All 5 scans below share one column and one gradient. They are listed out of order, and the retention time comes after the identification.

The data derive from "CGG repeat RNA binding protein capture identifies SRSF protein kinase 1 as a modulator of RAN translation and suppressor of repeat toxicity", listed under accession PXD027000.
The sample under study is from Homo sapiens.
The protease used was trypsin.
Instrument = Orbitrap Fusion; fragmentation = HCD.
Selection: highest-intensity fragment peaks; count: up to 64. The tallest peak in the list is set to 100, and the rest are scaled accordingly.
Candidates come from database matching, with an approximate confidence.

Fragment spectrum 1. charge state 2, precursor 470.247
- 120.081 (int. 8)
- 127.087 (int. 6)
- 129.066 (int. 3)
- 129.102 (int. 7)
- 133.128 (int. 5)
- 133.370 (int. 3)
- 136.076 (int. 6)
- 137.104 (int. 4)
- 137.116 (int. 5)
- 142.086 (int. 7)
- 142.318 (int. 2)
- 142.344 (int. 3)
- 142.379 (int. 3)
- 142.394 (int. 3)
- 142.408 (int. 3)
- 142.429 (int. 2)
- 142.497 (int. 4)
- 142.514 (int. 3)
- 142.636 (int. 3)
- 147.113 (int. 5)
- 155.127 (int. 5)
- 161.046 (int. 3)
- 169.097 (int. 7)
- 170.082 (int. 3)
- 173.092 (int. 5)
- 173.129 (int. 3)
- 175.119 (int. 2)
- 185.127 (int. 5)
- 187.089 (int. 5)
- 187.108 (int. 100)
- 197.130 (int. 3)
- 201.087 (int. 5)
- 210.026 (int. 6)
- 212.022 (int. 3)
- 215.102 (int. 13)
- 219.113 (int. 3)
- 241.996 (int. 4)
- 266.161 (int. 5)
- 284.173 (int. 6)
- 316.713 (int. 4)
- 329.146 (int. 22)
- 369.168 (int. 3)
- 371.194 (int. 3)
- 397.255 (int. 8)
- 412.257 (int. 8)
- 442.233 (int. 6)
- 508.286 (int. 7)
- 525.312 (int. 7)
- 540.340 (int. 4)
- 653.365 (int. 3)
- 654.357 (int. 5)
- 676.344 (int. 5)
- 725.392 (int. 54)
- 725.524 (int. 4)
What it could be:
- DVAEQLEK(+8.01) (very high)
Ions assigned:
- 120.081 (int. 8) "n/a"
- 127.087 (int. 6) "n/a"
- 129.066 (int. 3) "n/a"
- 129.102 (int. 7) "n/a"
- 133.128 (int. 5) "n/a"
- 133.370 (int. 3) "n/a"
- 136.076 (int. 6) "n/a"
- 137.104 (int. 4) "n/a"
- 137.116 (int. 5) "y1-H2O"
- 142.086 (int. 7) "n/a"
- 142.318 (int. 2) "n/a"
- 142.344 (int. 3) "n/a"
- 142.379 (int. 3) "n/a"
- 142.394 (int. 3) "n/a"
- 142.408 (int. 3) "n/a"
- 142.429 (int. 2) "n/a"
- 142.497 (int. 4) "n/a"
- 142.514 (int. 3) "n/a"
- 142.636 (int. 3) "n/a"
- 147.113 (int. 5) "n/a"
- 155.127 (int. 5) "y1"
- 161.046 (int. 3) "n/a"
- 169.097 (int. 7) "n/a"
- 170.082 (int. 3) "n/a"
- 173.092 (int. 5) "int(AE-CO)"
- 173.129 (int. 3) "n/a"
- 175.119 (int. 2) "n/a"
- 185.127 (int. 5) "n/a"
- 187.089 (int. 5) "n/a"
- 187.108 (int. 100) "a2"
- 197.130 (int. 3) "n/a"
- 201.087 (int. 5) "int(AE)"
- 210.026 (int. 6) "n/a"
- 212.022 (int. 3) "n/a"
- 215.102 (int. 13) "b2"
- 219.113 (int. 3) "n/a"
- 241.996 (int. 4) "n/a"
- 266.161 (int. 5) "y2-H2O"
- 284.173 (int. 6) "y2"
- 316.713 (int. 4) "n/a"
- 329.146 (int. 22) "int(AEQ)"
- 369.168 (int. 3) "n/a"
- 371.194 (int. 3) "int(EQL)"
- 397.255 (int. 8) "y3"
- 412.257 (int. 8) "n/a"
- 442.233 (int. 6) "int(AEQL)"
- 508.286 (int. 7) "y4-NH3"
- 525.312 (int. 7) "y4"
- 540.340 (int. 4) "n/a"
- 653.365 (int. 3) "n/a"
- 654.357 (int. 5) "y5"
- 676.344 (int. 5) "n/a"
- 725.392 (int. 54) "y6"
- 725.524 (int. 4) "n/a"
RT (min): 70.3

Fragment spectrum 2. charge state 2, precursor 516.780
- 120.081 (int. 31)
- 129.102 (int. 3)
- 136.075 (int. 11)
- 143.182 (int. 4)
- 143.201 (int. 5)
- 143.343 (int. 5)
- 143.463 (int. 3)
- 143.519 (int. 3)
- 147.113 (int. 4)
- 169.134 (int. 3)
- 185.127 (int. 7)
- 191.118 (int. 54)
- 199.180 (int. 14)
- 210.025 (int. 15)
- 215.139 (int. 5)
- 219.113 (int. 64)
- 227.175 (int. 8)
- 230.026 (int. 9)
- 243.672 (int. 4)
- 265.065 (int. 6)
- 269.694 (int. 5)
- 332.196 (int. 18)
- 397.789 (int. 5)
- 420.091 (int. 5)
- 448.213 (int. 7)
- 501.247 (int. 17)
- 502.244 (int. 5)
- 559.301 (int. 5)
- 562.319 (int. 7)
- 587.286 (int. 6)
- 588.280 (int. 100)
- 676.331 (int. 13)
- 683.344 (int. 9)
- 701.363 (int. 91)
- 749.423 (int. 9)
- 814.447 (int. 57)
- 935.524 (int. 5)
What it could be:
- AFLLSMANR(+10.01) (very high)
Ions assigned:
- 120.081 (int. 31) "Imm-F"
- 129.102 (int. 3) "n/a"
- 136.075 (int. 11) "n/a"
- 143.182 (int. 4) "n/a"
- 143.201 (int. 5) "n/a"
- 143.343 (int. 5) "n/a"
- 143.463 (int. 3) "n/a"
- 143.519 (int. 3) "n/a"
- 147.113 (int. 4) "n/a"
- 169.134 (int. 3) "n/a"
- 185.127 (int. 7) "y1"
- 191.118 (int. 54) "a2"
- 199.180 (int. 14) "int(LL-CO)"
- 210.025 (int. 15) "n/a"
- 215.139 (int. 5) "n/a"
- 219.113 (int. 64) "b2"
- 227.175 (int. 8) "int(LL)"
- 230.026 (int. 9) "n/a"
- 243.672 (int. 4) "n/a"
- 265.065 (int. 6) "n/a"
- 269.694 (int. 5) "n/a"
- 332.196 (int. 18) "b3"
- 397.789 (int. 5) "n/a"
- 420.091 (int. 5) "n/a"
- 448.213 (int. 7) "n/a"
- 501.247 (int. 17) "y4"
- 502.244 (int. 5) "n/a"
- 559.301 (int. 5) "n/a"
- 562.319 (int. 7) "n/a"
- 587.286 (int. 6) "n/a"
- 588.280 (int. 100) "y5"
- 676.331 (int. 13) "n/a"
- 683.344 (int. 9) "n/a"
- 701.363 (int. 91) "y6"
- 749.423 (int. 9) "n/a"
- 814.447 (int. 57) "y7"
- 935.524 (int. 5) "n/a"
RT (min): 112.0

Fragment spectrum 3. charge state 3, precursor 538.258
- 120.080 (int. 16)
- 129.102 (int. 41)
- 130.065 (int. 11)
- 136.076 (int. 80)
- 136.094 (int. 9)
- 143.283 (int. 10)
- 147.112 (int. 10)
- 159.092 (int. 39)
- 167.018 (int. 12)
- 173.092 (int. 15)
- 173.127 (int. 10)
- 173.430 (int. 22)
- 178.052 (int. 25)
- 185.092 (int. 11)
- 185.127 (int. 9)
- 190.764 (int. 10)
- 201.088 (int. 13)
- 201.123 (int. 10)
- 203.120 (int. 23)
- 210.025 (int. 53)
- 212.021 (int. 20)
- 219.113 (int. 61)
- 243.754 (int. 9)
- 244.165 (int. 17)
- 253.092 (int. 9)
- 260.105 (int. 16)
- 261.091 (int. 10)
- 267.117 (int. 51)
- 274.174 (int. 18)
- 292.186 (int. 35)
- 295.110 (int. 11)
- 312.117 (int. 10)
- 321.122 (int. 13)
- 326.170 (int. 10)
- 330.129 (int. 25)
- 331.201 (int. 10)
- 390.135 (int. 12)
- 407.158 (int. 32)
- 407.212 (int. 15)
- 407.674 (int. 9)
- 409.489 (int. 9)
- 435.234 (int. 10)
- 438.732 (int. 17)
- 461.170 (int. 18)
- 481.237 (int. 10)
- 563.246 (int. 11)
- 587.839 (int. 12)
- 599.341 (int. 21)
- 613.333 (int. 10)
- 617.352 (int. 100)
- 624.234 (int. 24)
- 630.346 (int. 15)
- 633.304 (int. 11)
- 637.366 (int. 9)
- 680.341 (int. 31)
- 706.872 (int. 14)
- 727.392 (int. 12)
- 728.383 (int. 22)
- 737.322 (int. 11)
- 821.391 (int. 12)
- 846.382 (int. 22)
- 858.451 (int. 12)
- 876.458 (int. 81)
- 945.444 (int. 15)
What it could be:
- YMEEAIMQPLDHK(+8.01) (very high)
Ions assigned:
- 120.080 (int. 16) "n/a"
- 129.102 (int. 41) "n/a"
- 130.065 (int. 11) "n/a"
- 136.076 (int. 80) "Imm-Y"
- 136.094 (int. 9) "n/a"
- 143.283 (int. 10) "n/a"
- 147.112 (int. 10) "n/a"
- 159.092 (int. 39) "n/a"
- 167.018 (int. 12) "n/a"
- 173.092 (int. 15) "n/a"
- 173.127 (int. 10) "n/a"
- 173.430 (int. 22) "n/a"
- 178.052 (int. 25) "n/a"
- 185.092 (int. 11) "n/a"
- 185.127 (int. 9) "n/a"
- 190.764 (int. 10) "n/a"
- 201.088 (int. 13) "n/a"
- 201.123 (int. 10) "n/a"
- 203.120 (int. 23) "n/a"
- 210.025 (int. 53) "n/a"
- 212.021 (int. 20) "n/a"
- 219.113 (int. 61) "n/a"
- 243.754 (int. 9) "n/a"
- 244.165 (int. 17) "n/a"
- 253.092 (int. 9) "n/a"
- 260.105 (int. 16) "n/a"
- 261.091 (int. 10) "n/a"
- 267.117 (int. 51) "a2"
- 274.174 (int. 18) "y2-H2O"
- 292.186 (int. 35) "y2"
- 295.110 (int. 11) "b2"
- 312.117 (int. 10) "int(EEA-H2O)"
- 321.122 (int. 13) "n/a"
- 326.170 (int. 10) "int(PLD)"
- 330.129 (int. 25) "int(EEA)"
- 331.201 (int. 10) "n/a"
- 390.135 (int. 12) "int(MEE)"
- 407.158 (int. 32) "n/a"
- 407.212 (int. 15) "y3"
- 407.674 (int. 9) "n/a"
- 409.489 (int. 9) "n/a"
- 435.234 (int. 10) "n/a"
- 438.732 (int. 17) "y7++"
- 461.170 (int. 18) "int(MEEA)"
- 481.237 (int. 10) "n/a"
- 563.246 (int. 11) "n/a"
- 587.839 (int. 12) "n/a"
- 599.341 (int. 21) "y5-H2O"
- 613.333 (int. 10) "n/a"
- 617.352 (int. 100) "y5"
- 624.234 (int. 24) "b5"
- 630.346 (int. 15) "n/a"
- 633.304 (int. 11) "n/a"
- 637.366 (int. 9) "n/a"
- 680.341 (int. 31) "n/a"
- 706.872 (int. 14) "n/a"
- 727.392 (int. 12) "y6-H2O"
- 728.383 (int. 22) "y6-NH3"
- 737.322 (int. 11) "b6"
- 821.391 (int. 12) "n/a"
- 846.382 (int. 22) "n/a"
- 858.451 (int. 12) "y7-H2O"
- 876.458 (int. 81) "y7"
- 945.444 (int. 15) "n/a"
RT (min): 101.1

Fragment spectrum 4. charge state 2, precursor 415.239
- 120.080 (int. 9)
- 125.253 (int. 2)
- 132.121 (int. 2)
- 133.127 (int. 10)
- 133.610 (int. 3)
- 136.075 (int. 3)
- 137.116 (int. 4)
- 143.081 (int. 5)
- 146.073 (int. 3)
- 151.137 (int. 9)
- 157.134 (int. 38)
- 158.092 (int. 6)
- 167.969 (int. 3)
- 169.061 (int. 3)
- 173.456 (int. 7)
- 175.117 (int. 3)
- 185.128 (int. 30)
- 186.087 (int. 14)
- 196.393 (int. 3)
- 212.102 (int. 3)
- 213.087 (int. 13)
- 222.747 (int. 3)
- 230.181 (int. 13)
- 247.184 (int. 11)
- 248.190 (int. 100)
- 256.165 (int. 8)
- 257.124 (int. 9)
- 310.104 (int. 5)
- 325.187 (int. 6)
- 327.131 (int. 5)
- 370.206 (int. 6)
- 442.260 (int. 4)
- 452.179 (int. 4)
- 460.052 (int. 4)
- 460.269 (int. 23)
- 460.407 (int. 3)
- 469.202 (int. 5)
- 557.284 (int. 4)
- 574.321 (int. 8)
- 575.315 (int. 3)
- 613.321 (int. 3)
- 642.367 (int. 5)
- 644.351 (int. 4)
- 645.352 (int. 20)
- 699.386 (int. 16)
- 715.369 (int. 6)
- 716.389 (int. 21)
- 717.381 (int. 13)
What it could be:
- LAANPDPK(+4.03) (very high)
Ions assigned:
- 120.080 (int. 9) "n/a"
- 125.253 (int. 2) "n/a"
- 132.121 (int. 2) "n/a"
- 133.127 (int. 10) "y1-H2O"
- 133.610 (int. 3) "n/a"
- 136.075 (int. 3) "n/a"
- 137.116 (int. 4) "n/a"
- 143.081 (int. 5) "int(AA)"
- 146.073 (int. 3) "n/a"
- 151.137 (int. 9) "y1"
- 157.134 (int. 38) "a2"
- 158.092 (int. 6) "int(AN-CO)"
- 167.969 (int. 3) "n/a"
- 169.061 (int. 3) "n/a"
- 173.456 (int. 7) "n/a"
- 175.117 (int. 3) "n/a"
- 185.128 (int. 30) "b2"
- 186.087 (int. 14) "int(AN)"
- 196.393 (int. 3) "n/a"
- 212.102 (int. 3) "int(NP)"
- 213.087 (int. 13) "int(PD)"
- 222.747 (int. 3) "n/a"
- 230.181 (int. 13) "y2-H2O"
- 247.184 (int. 11) "n/a"
- 248.190 (int. 100) "y2"
- 256.165 (int. 8) "b3"
- 257.124 (int. 9) "int(AAN)"
- 310.104 (int. 5) "n/a"
- 325.187 (int. 6) "n/a"
- 327.131 (int. 5) "int(NPD)"
- 370.206 (int. 6) "b4"
- 442.260 (int. 4) "y4-H2O"
- 452.179 (int. 4) "n/a"
- 460.052 (int. 4) "n/a"
- 460.269 (int. 23) "y4"
- 460.407 (int. 3) "n/a"
- 469.202 (int. 5) "n/a"
- 557.284 (int. 4) "y5-NH3"
- 574.321 (int. 8) "y5"
- 575.315 (int. 3) "n/a"
- 613.321 (int. 3) "n/a"
- 642.367 (int. 5) "n/a"
- 644.351 (int. 4) "n/a"
- 645.352 (int. 20) "y6"
- 699.386 (int. 16) "n/a"
- 715.369 (int. 6) "n/a"
- 716.389 (int. 21) "y7"
- 717.381 (int. 13) "n/a"
RT (min): 46.0

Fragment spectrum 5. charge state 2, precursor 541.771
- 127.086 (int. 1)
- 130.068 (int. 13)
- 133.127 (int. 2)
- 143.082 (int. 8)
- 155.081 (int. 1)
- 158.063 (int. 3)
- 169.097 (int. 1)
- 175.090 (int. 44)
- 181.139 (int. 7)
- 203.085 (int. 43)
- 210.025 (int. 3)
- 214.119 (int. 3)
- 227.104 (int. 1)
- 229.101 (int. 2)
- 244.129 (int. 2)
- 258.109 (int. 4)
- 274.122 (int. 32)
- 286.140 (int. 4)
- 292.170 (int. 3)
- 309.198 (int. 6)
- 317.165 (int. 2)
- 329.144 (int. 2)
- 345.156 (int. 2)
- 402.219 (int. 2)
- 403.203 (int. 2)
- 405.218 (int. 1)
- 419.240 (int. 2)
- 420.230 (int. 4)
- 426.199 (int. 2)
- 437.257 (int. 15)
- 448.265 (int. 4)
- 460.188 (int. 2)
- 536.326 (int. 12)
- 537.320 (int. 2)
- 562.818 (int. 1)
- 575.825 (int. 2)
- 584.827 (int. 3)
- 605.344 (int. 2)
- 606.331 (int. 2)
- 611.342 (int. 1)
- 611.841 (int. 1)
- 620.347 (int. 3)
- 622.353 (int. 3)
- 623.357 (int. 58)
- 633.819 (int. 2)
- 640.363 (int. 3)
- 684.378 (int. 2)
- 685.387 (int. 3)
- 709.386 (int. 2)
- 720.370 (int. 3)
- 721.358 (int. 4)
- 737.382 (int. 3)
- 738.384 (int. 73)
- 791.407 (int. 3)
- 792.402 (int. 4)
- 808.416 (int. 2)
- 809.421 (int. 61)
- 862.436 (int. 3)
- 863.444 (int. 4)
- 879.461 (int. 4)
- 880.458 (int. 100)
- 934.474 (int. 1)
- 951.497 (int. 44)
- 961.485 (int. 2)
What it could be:
- MAAADSVQQR(+6.02) (very high)
Ions assigned:
- 127.086 (int. 1) "n/a"
- 130.068 (int. 13) "n/a"
- 133.127 (int. 2) "n/a"
- 143.082 (int. 8) "int(AA)"
- 155.081 (int. 1) "n/a"
- 158.063 (int. 3) "n/a"
- 169.097 (int. 1) "n/a"
- 175.090 (int. 44) "a2"
- 181.139 (int. 7) "y1"
- 203.085 (int. 43) "b2"
- 210.025 (int. 3) "n/a"
- 214.119 (int. 3) "int(AAA)"
- 227.104 (int. 1) "n/a"
- 229.101 (int. 2) "n/a"
- 244.129 (int. 2) "n/a"
- 258.109 (int. 4) "int(AAD)"
- 274.122 (int. 32) "b3"
- 286.140 (int. 4) "n/a"
- 292.170 (int. 3) "y2-NH3"
- 309.198 (int. 6) "y2"
- 317.165 (int. 2) "a4"
- 329.144 (int. 2) "int(AAAD)"
- 345.156 (int. 2) "b4"
- 402.219 (int. 2) "n/a"
- 403.203 (int. 2) "n/a"
- 405.218 (int. 1) "y7++"
- 419.240 (int. 2) "n/a"
- 420.230 (int. 4) "y3-NH3"
- 426.199 (int. 2) "n/a"
- 437.257 (int. 15) "y3"
- 448.265 (int. 4) "n/a"
- 460.188 (int. 2) "b5"
- 536.326 (int. 12) "y4"
- 537.320 (int. 2) "n/a"
- 562.818 (int. 1) "n/a"
- 575.825 (int. 2) "n/a"
- 584.827 (int. 3) "n/a"
- 605.344 (int. 2) "y5-H2O"
- 606.331 (int. 2) "y5-NH3"
- 611.342 (int. 1) "n/a"
- 611.841 (int. 1) "n/a"
- 620.347 (int. 3) "n/a"
- 622.353 (int. 3) "n/a"
- 623.357 (int. 58) "y5"
- 633.819 (int. 2) "n/a"
- 640.363 (int. 3) "n/a"
- 684.378 (int. 2) "n/a"
- 685.387 (int. 3) "n/a"
- 709.386 (int. 2) "n/a"
- 720.370 (int. 3) "y6-H2O"
- 721.358 (int. 4) "y6-NH3"
- 737.382 (int. 3) "n/a"
- 738.384 (int. 73) "y6"
- 791.407 (int. 3) "y7-H2O"
- 792.402 (int. 4) "y7-NH3"
- 808.416 (int. 2) "n/a"
- 809.421 (int. 61) "y7"
- 862.436 (int. 3) "n/a"
- 863.444 (int. 4) "n/a"
- 879.461 (int. 4) "n/a"
- 880.458 (int. 100) "y8"
- 934.474 (int. 1) "y9-NH3"
- 951.497 (int. 44) "y9"
- 961.485 (int. 2) "n/a"
RT (min): 49.5